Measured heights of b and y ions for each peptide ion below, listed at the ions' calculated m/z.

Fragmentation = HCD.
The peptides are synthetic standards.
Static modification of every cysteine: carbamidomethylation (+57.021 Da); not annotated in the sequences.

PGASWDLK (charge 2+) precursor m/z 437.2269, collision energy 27
147.113 <24>(y1) 155.081 <20>(b2) 226.119 <13>(b3) 260.197 <74>(y2) 313.151 <7>(b4) 375.224 <6>(y3) 499.230 <3>(b5) 561.303 <5>(y4) 614.257 <51>(b6) 648.335 <17>(y5)
719.372 <26>(y6) 727.341 <2>(b7) 776.394 <100>(y7)

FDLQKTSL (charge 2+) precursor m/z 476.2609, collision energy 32
132.102 <35>(y1) 219.134 <24>(y2) 263.103 <100>(b2) 320.182 <7>(y3) 345.213 <10>(y6(2+)) 376.187 <9>(b3) 448.277 <93>(y4) 504.245 <5>(b4) 576.335 <45>(y5) 632.340 <2>(b5)
689.419 <44>(y6) 733.388 <7>(b6) 804.446 <36>(y7) 820.420 <6>(b7)

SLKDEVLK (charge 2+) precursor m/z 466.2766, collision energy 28
147.113 <42>(y1) 201.123 <22>(b2) 260.197 <19>(y2) 329.218 <2>(b3) 359.265 <6>(y3) 366.219 <50>(y6(2+)) 422.761 <24>(y7(2+)) 444.245 <10>(b4) 488.308 <11>(y4) 573.288 <10>(b5)
603.335 <45>(y5) 672.356 <25>(b6) 731.430 <100>(y6) 785.440 <13>(b7) 844.514 <2>(y7)

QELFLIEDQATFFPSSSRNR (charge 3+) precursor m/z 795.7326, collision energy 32
175.119 <9>(y1) 258.108 <31>(b2) 289.162 <3>(y2) 371.193 <25>(b3) 402.210 <7>(y7(2+)) 475.744 <5>(y8(2+)) 518.261 <5>(b4) 549.278 <3>(y9(2+)) 599.802 <7>(y10(2+)) 631.345 <2>(b5)
635.320 <8>(y11(2+)) 699.350 <77>(y12(2+)) 706.359 <2>(y6) 756.863 <32>(y13(2+)) 803.412 <10>(y7) 821.384 <83>(y14(2+)) 877.926 <100>(y15(2+)) 934.469 <85>(y16(2+)) 950.480 <4>(y8) 1008.003 <64>(y17(2+))
1064.545 <53>(y18(2+)) 1097.549 <2>(y9) 1129.066 <3>(y19(2+)) 1198.596 <3>(y10) 1269.633 <2>(y11)

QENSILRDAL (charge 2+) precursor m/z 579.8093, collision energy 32
132.102 <13>(y1) 203.139 <4>(y2) 258.108 <15>(b2) 372.151 <4>(b3) 459.183 <3>(b4) 474.267 <40>(y4) 478.743 <2>(b8(2+)) 514.262 <18>(b9(2+)) 587.351 <100>(y5) 700.435 <37>(y6)
787.467 <47>(y7) 901.510 <84>(y8) 1027.517 <2>(b9) 1030.553 <17>(y9)

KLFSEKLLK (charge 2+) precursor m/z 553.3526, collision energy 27
147.113 <21>(y1) 242.186 <19>(b2) 260.197 <11>(y2) 373.281 <5>(y3) 389.255 <7>(b3) 423.758 <3>(b7(2+)) 432.763 <6>(y7(2+)) 480.300 <10>(b8(2+)) 489.305 <17>(y8(2+)) 501.376 <7>(y4)
605.329 <10>(b5) 630.419 <5>(y5) 717.451 <22>(y6) 733.424 <7>(b6) 846.508 <18>(b7) 864.519 <100>(y7) 959.592 <29>(b8) 977.603 <69>(y8)

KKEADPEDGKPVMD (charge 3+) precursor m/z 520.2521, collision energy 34
129.102 <47>(b2(2+)) 134.045 <43>(y1) 257.197 <12>(b2) 265.085 <46>(y2) 286.656 <38>(b5(2+)) 335.182 <31>(b6(2+)) 381.179 <3>(y7(2+)) 386.240 <6>(b3) 399.703 <41>(b7(2+)) 457.217 <12>(b8(2+))
457.277 <15>(b4) 461.206 <71>(y4) 485.727 <2>(b9(2+)) 494.226 <67>(y9(2+)) 549.775 <12>(b10(2+)) 572.304 <100>(b5) 589.301 <7>(y5) 598.301 <8>(b11(2+)) 646.323 <25>(y6) 647.836 <33>(b12(2+))
669.357 <5>(b6) 713.356 <6>(b13(2+)) 715.827 <2>(y13(2+)) 761.350 <51>(y7) 798.399 <6>(b7) 890.392 <12>(y8) 913.426 <5>(b8) 970.448 <4>(b9) 987.445 <11>(y9) 1098.543 <5>(b10)

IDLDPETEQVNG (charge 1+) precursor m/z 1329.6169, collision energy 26
190.082 <2>(y2) 229.118 <4>(b2) 417.209 <8>(y4) 457.229 <8>(b4) 546.252 <2>(y5) 554.282 <3>(b5) 647.299 <12>(y6) 683.325 <23>(b6) 784.372 <32>(b7) 873.395 <100>(y8)
913.415 <74>(b8) 988.422 <6>(y9) 1041.474 <92>(b9) 1101.506 <3>(y10) 1140.542 <86>(b10) 1254.585 <14>(b11)

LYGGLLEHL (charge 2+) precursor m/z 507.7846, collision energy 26
132.102 <8>(y1) 269.161 <9>(y2) 277.155 <21>(b2) 334.176 <4>(b3) 398.203 <6>(y3) 451.243 <7>(y8(2+)) 511.287 <6>(y4) 624.372 <2>(y5) 681.393 <7>(y6) 738.414 <100>(y7)
883.467 <3>(b8) 901.478 <30>(y8)

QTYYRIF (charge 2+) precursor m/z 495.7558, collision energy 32
166.086 <17>(y1) 230.114 <5>(b2) 279.170 <4>(y2) 356.674 <5>(b5(2+)) 381.203 <6>(y5(2+)) 413.216 <21>(b6(2+)) 435.271 <45>(y3) 598.335 <95>(y4) 712.341 <2>(b5) 761.398 <100>(y5)
862.446 <25>(y6)

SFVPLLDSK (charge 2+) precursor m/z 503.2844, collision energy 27
234.145 <5>(y2) 235.108 <71>(b2) 334.176 <11>(b3) 336.700 <16>(y6(2+)) 349.172 <3>(y3) 386.234 <7>(y7(2+)) 462.256 <4>(y4) 575.340 <3>(y5) 672.393 <100>(y6) 771.461 <19>(y7)